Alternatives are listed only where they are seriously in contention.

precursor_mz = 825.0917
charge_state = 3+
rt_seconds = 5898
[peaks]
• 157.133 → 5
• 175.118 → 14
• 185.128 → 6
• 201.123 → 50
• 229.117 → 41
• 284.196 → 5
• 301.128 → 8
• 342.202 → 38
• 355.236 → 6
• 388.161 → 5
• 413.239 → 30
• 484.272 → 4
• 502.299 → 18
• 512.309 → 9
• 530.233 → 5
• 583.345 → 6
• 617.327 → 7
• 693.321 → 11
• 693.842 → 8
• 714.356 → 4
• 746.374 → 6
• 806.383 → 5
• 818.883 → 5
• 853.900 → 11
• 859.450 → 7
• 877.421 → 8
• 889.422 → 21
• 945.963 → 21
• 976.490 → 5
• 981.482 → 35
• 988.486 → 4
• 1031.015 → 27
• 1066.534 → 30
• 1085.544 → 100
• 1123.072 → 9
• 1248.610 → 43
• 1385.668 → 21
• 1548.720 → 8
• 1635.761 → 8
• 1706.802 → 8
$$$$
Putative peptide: DLLAVAIAASYHYPEIEDLVDR (confidence 99%)
Molecular formula: C112H173N27O36 | Precursor error: -0.2 ppm | Bond coverage: 18 of 21 | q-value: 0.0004 | Observed mass: 2472.253 Da
Ion assignments: 175.118 = y1, 502.299 = y4, 617.327 = y5, 746.374 = y6, 859.450 = y7, 988.486 = y8, 1085.544 = y9, 1248.610 = y10, 1385.668 = y11, 1548.720 = y12, 1635.761 = y13, 1706.802 = y14, 853.900 = y14 2+, 889.422 = y15 2+, 945.963 = y16 2+, 981.482 = y17 2+, 1031.015 = y18 2+, 1066.534 = y19 2+, 1123.072 = y20 2+, 229.117 = b2, 342.202 = b3, 413.239 = b4, 512.309 = b5, 583.345 = b6, 201.123 = a2, 157.133 = internal LA-CO, 185.128 = internal LA, 284.196 = internal LAV, 301.128 = internal YH, 355.236 = internal LAVA, 388.161 = internal SYH

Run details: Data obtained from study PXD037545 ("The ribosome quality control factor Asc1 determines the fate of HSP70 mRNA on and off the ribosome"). The sample material stems from Saccharomyces cerevisiae. Conditions of this sample: strain: BY4741; material: cell lysate; genotype: Asc1-3xFLAG tagged; treatment: heat shock 42°C; time: 1 h; medium: YPD; extract: anti-FLAG immunoprecipitation. The digesting enzyme was trypsin. Run on Orbitrap Fusion.